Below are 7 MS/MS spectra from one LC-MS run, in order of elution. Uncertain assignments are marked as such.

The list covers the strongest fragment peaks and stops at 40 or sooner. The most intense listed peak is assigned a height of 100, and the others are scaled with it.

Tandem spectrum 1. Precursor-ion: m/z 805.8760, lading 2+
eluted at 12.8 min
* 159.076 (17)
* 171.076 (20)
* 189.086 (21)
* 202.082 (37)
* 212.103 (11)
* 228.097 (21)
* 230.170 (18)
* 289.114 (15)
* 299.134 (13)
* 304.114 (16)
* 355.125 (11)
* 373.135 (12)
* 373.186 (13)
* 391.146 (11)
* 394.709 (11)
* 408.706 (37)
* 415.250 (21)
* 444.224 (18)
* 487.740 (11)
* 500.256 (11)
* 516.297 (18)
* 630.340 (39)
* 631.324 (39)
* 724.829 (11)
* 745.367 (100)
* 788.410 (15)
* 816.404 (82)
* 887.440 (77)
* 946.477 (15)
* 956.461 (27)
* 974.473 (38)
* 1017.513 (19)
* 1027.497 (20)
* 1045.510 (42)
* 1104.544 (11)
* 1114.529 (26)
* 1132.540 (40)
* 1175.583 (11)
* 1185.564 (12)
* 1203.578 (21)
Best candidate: [TMT6plex]-GQTN[Deamidated]NAASASASNST [0.70] / [TMT6plex]-GQTNN[Deamidated]AASASASNST [0.30]
Source protein: Glycogen synthase kinase-3 beta (Gsk3b, Q9WV60) | Measured neutral mass: 1609.737 Da
Identified fragments under the best match: 415.25: b(2), 516.30: b(3), 631.32: b(4), 745.37: b(5), 816.40: b(6), 887.44: b(7), 974.47: b(8), 1045.51: b(9), 1132.54: b(10), 1203.58: b(11), 189.09: y(2)-18, 304.11: y(3)-17, 391.15: y(4)-17, 956.46: b(8)-18, 1027.50: b(9)-18, 1114.53: b(10)-18, 1185.56: b(11)-18, 788.41: a(6), 946.48: a(8), 1017.51: a(9), 1104.54: a(10), 1175.58: a(11), 159.08: internal-AS, 202.08: internal-SN, 289.11: internal-SNS, 230.17: tag ion

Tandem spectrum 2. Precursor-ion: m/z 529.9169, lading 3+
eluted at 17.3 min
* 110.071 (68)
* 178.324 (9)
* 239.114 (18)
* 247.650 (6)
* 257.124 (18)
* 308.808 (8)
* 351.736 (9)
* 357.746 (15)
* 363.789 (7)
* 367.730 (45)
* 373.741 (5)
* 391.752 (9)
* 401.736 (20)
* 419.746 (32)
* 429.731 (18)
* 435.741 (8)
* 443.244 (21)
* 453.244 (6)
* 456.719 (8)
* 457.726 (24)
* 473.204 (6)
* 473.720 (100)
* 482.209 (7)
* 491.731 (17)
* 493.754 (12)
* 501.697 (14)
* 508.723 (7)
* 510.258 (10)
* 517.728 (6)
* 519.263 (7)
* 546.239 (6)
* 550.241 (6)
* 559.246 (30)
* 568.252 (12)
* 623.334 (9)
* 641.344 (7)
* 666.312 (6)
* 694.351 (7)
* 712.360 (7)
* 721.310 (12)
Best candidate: [TMT6plex]-GSS[Phospho]PTHSATPVHT [0.80] / [TMT6plex]-GS[Phospho]SPTHSATPVHT [0.20]
Source protein: Phosphatidylinositol-3-phosphate phosphatase MTMR1 (Mtmr1, Q9Z2C4) | Measured neutral mass: 1586.729 Da
Identified fragments under the best match: 257.12: y(2), 453.24: y(4), 712.36: y(7), 482.21: b(7)^2, 517.73: b(8)^2, 568.25: b(9)^2, 666.31: b(11)^2, 239.11: y(2)-18, 694.35: y(7)-18, 443.24: b(3)-98, 641.34: b(5)-98, 721.31: b(5)-18, 473.20: b(7)-18^2, 508.72: b(8)-18^2, 519.26: b(9)-98^2, 559.25: b(9)-18^2, 110.07: imm(H)

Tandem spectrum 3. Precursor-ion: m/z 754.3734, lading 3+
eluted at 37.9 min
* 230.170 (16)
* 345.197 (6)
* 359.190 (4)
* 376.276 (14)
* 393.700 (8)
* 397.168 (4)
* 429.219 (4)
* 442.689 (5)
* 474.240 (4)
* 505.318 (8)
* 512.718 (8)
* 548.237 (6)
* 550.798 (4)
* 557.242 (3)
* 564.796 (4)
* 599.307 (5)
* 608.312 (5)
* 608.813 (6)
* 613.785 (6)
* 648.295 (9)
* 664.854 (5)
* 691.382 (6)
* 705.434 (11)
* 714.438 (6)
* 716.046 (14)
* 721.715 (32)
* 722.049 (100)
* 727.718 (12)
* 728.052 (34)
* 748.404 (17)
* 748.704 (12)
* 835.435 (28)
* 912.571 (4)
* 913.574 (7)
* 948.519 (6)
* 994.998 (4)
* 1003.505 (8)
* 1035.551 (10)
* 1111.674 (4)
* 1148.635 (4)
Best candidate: [TMT6plex]-DQ[Deamidated]S[Phospho]RSASALSISGGEEK[TMT6plex] [0.90]
Calculated monoisotopic mass: 2260.0990 Da | Explained intensity: 52% | Measured neutral mass: 2260.098 Da
Identified fragments: 376.28: y(1), 505.32: y(2), 691.38: y(4), 748.40: y(5), 835.44: y(6), 948.52: y(7), 1035.55: y(8), 1148.64: y(9), 345.20: b(1), 474.24: b(2), 442.69: b(5)^2, 557.24: b(8)^2, 613.79: b(9)^2, 393.70: b(5)-98^2, 429.22: b(6)-98^2, 512.72: b(7)-18^2, 548.24: b(8)-18^2, 564.80: b(9)-98^2, 608.31: b(10)-98^2, 648.30: b(10)-18^2, 664.85: b(11)-98^2, 721.72: parent-98^3, 748.70: parent-17^3, 359.19: internal-SALS, 230.17: tag ion, 608.81: b(10)-98^2+i

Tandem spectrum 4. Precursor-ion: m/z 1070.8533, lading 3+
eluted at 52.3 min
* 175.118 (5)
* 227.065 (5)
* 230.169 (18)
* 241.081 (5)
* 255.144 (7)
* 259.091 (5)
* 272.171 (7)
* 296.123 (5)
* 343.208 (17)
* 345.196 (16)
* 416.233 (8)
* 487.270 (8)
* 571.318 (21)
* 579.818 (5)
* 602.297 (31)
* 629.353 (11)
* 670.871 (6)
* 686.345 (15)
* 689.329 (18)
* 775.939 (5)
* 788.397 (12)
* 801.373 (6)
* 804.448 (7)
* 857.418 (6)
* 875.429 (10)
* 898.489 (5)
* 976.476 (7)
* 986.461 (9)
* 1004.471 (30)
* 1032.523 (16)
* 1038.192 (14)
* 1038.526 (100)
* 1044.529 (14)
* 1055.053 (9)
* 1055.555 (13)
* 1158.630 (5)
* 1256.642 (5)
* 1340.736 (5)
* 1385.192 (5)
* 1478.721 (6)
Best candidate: [TMT6plex]-N[Deamidated]AADS[Phospho]VSEPSESTGPITVK[TMT6plex]DDVEAPR [0.90]
Calculated monoisotopic mass: 3209.5383 Da | Explained intensity: 52% | Source protein: Titin (Ttn, A2ASS6) | Measured neutral mass: 3209.538 Da
Identified fragments: 175.12: y(1), 272.17: y(2), 343.21: y(3), 571.32: y(5), 686.35: y(6), 801.37: y(7), 1158.63: y(8), 579.82: y(8)^2, 629.35: y(9)^2, 345.20: b(1), 416.23: b(2), 487.27: b(3), 602.30: b(4), 255.14: y(2)-17, 1340.74: y(10)-18, 670.87: y(10)-18^2, 775.94: y(12)-18^2, 804.45: y(13)-18^2, 898.49: y(15)-18^2, 1055.05: y(18)-18^2, 857.42: b(7)-98, 986.46: b(8)-98, 1038.19: parent-98^3, 230.17: tag ion, 1055.56: y(18)-18^2+i

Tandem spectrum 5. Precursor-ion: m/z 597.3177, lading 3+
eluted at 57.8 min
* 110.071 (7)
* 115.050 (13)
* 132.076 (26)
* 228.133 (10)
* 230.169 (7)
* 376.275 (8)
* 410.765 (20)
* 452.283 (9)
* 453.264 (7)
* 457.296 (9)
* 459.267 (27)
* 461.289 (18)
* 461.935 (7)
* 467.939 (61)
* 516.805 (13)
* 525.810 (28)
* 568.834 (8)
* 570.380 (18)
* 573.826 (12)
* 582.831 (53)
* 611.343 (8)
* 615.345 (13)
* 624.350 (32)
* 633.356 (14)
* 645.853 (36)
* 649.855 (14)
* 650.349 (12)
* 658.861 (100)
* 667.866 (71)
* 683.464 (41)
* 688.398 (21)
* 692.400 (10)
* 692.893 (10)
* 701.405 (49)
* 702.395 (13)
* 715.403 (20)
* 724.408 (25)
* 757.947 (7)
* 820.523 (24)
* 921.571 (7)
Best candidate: [TMT6plex]-VQLLHTQNTS[Phospho]LIN [0.40] / [TMT6plex]-VQLLHTQNT[Phospho]SLIN [0.10]
Measured neutral mass: 1788.931 Da
Identified fragments under the best match: 457.30: b(2), 570.38: b(3), 683.46: b(4), 820.52: b(5), 410.77: b(5)^2, 921.57: b(6), 461.29: b(6)^2, 115.05: y(1)-18, 228.13: y(2)-18, 452.28: b(6)-18^2, 516.81: b(7)-17^2, 573.83: b(8)-17^2, 624.35: b(9)-17^2, 110.07: imm(H), 230.17: tag ion

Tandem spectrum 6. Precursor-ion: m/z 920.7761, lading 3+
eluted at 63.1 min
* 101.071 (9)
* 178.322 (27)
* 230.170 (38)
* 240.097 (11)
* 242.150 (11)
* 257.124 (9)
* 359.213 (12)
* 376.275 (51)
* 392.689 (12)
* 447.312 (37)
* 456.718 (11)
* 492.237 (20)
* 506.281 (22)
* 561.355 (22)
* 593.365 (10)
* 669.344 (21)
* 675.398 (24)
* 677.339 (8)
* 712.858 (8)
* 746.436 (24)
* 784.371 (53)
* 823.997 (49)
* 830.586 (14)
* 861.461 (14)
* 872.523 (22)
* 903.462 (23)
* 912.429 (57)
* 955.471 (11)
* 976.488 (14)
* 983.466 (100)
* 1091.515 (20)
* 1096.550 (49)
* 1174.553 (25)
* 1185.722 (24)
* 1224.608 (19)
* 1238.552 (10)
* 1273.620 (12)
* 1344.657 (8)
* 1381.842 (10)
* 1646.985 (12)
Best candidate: [TMT6plex]-Q[Deamidated]FYDQALQQAVM[Oxidation]DDDANNAK[TMT6plex] [0.99]
Calculated monoisotopic mass: 2759.3114 Da | Explained intensity: 72% | Source protein: CD81 antigen (Cd81, P35762) | Measured neutral mass: 2759.306 Da
Identified fragments: 376.28: y(1), 447.31: y(2), 561.36: y(3), 675.40: y(4), 746.44: y(5), 861.46: y(6), 976.49: y(7), 1091.52: y(8), 1238.55: y(9), 359.21: b(1), 506.28: b(2), 669.34: b(3), 784.37: b(4), 912.43: b(5), 983.47: b(6), 1096.55: b(7), 1224.61: b(8), 1174.55: y(9)-64, 1273.62: y(10)-64, 1344.66: y(11)-64, 955.47: a(6), 242.15: internal-LQ, 257.12: internal-QQ, 101.07: imm(Q), 230.17: tag ion

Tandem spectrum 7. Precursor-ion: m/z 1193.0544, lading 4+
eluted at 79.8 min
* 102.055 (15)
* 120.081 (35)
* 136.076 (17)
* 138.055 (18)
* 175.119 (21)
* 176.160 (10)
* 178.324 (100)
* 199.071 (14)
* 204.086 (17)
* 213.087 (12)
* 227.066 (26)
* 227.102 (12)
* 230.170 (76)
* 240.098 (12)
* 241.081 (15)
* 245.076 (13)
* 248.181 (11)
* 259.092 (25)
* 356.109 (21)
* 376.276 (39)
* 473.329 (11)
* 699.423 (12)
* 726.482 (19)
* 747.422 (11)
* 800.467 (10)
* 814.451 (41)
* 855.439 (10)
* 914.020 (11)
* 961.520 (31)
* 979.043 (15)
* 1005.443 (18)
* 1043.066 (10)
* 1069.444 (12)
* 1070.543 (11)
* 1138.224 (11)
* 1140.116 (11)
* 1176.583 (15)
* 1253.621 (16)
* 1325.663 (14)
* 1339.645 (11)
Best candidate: [TMT6plex]-LNEIDFYEAFM[Oxidation]EEPMTIPDK[TMT6plex]PNSEEEIVS[Phospho]FVEEHR isolated at M+1 [0.40] / [TMT6plex]-LNEIDFYEAFM[Oxidation]EEPMTIPDK[TMT6plex]PNS[Phospho]EEEIVSFVEEHR isolated at M+1 [0.20]
Measured neutral mass: 4768.188 Da (M+1 peak)
Identified fragments under the best match: 175.12: y(1), 699.42: b(4), 814.45: b(5), 961.52: b(6), 1253.62: b(8), 1070.54: y(16)-98^2, 1176.58: y(18)-98^2, 102.06: imm(E), 120.08: imm(F), 136.08: imm(Y), 230.17: tag ion

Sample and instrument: Material from Mus musculus was analysed. Sample details: strain: C57BL/6J; material: quadriceps muscle; extract: TiO2 phosphopeptide enrichment (acetyl-lysine flow-through); sex: female; mixed groups: young, aged, aged + Corylin, pooled reference. Enzyme used for proteolysis: trypsin. Acquisition instrument: Orbitrap Fusion Lumos.